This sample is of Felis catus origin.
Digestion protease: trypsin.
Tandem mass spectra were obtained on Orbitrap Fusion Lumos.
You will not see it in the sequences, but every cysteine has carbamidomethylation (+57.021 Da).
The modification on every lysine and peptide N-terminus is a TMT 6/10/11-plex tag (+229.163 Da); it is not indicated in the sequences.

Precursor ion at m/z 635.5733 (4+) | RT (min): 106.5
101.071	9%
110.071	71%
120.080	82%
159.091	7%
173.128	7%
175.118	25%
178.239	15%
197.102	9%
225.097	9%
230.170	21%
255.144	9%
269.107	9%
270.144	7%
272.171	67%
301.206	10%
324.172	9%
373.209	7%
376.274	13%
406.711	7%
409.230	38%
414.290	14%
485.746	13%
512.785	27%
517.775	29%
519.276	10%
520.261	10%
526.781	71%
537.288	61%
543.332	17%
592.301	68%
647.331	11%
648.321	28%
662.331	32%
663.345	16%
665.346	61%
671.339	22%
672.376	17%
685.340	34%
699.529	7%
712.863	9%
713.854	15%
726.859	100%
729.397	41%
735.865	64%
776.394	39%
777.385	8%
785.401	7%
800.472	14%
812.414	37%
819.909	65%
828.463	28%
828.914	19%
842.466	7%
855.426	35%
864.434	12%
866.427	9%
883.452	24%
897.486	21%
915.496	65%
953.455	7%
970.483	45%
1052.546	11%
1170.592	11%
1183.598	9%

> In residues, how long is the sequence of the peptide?
The peptide has 20 residues.

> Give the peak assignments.
175.118 y1 +R, 272.171 y2 +P, 409.230 y3 +H, 537.288 y4 +Q, 665.346 y5 +Q, 812.414 y6 +F, 406.711 y6(2+), 883.452 y7 +A, 970.483 y8 +S, 485.746 y8(2+), 1170.592 y10 +TV, 301.206 b1 +A, 414.290 b2 +I, 543.332 b3 +E, 672.376 b4 +E, 729.397 b5 +G, 828.463 b6 +V, 915.496 b7 +S, 1052.546 b8 +H, 526.781 b8(2+), 1183.598 b9 +M, 592.301 b9(2+), 685.340 b10(2+) +W, 735.865 b11(2+) +T, 785.401 b12(2+) +V, 828.914 b13(2+) +S, 864.434 b14(2+) +A, 255.144 y2-17, 519.276 y4-18, 520.261 y4-17, 648.321 y5-17, 866.427 y7-17, 953.455 y8-17, 897.486 b7-18, 517.775 b8-18(2+), 726.859 b11-18(2+), 776.394 b12-18(2+), 819.909 b13-18(2+), 855.426 b14-18(2+), 800.472 a6, 197.102 internal SH-28, 225.097 internal SH, 269.107 internal HM, 101.071 imm(Q), 110.071 imm(H), 120.080 imm(F), 159.091 imm(W), 230.170 intact tag

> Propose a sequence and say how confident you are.
AIEEGVSHMWTVSAFQQHPR (prob. 99%)